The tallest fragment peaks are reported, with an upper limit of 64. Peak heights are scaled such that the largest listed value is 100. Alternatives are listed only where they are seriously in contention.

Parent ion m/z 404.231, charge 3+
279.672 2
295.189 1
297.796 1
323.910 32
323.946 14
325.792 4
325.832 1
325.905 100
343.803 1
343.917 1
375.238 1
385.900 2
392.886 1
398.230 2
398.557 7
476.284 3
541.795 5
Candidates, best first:
  KSYDKITVTR [good, 90%]
Monoisotopic mass: 1209.6717 Da; Share of listed intensity explained: 11%; Bond coverage: 4 of 9; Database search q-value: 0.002; From protein: Ras and Rab interactor 3 (RIN3, Q8TB24); Neutral mass: 1209.671 Da; Stretches of unproven order: S2-K5, V8-R10
Peak labels: 295.189 = y5(2+); 375.238 = y3; 398.230 = precursor-H2O(3+); 398.557 = precursor-NH3(3+); 476.284 = y4; 541.795 = y9(2+)

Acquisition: Sample origin: Homo sapiens. Conditions of this sample: material: peripheral blood mononuclear cells; clinical group: acute myeloid leukemia; extract: HLA-bound peptides (immunoprecipitation). Proteolytic digestion was not part of the sample preparation. The fragments were produced by CID.